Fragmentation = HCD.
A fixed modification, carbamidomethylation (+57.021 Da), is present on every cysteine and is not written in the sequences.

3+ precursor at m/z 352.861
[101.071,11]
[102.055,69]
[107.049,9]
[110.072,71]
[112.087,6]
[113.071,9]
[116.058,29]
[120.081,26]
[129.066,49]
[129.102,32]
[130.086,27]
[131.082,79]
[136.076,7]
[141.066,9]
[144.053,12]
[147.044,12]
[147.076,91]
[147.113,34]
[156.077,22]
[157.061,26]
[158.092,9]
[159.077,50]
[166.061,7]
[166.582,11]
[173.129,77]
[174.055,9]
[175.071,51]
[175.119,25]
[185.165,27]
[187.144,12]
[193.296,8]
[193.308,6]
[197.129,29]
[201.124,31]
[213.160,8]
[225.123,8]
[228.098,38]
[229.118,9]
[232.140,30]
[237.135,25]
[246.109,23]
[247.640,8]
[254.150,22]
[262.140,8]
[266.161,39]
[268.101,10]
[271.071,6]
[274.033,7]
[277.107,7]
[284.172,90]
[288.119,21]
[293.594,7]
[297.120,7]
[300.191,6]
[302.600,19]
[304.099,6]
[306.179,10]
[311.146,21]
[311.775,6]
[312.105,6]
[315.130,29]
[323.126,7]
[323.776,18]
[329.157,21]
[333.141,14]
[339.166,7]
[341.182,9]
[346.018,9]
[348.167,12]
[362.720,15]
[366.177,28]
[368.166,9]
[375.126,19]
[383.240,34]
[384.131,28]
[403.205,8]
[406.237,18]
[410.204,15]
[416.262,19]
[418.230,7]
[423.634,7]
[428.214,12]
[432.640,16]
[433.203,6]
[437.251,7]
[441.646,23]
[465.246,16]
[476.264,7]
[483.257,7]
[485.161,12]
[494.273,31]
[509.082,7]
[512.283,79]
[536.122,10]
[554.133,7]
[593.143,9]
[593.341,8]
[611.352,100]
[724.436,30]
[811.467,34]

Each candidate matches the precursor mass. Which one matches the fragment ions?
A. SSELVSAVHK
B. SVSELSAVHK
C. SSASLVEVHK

C fits best.

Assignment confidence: firm
Matched peaks:
147.113  y1
284.172  y2
383.240  y3
512.283  y4
611.352  y5
306.179  y5++
724.436  y6
362.720  y6++
811.467  y7
406.237  y7++
175.071  b2
246.109  b3
333.141  b4
129.102  y1-H2O
130.086  y1-NH3
266.161  y2-H2O
494.273  y4-H2O
247.640  y4-H2O++
593.341  y5-H2O
476.264  y9-H2O++
157.061  b2-H2O
228.098  b3-H2O
315.130  b4-H2O
428.214  b5-H2O
147.076  a2
131.082  int SA-CO
141.066  int SA-H2O
159.077  int SA
173.129  int SL-CO
185.165  int LV-CO
201.124  int SL
213.160  int LV
229.118  int VE
237.135  int VH
300.191  int SLV
348.167  int EVH-H2O
366.177  int EVH
465.246  int VEVH
102.055  immonium E
110.072  immonium H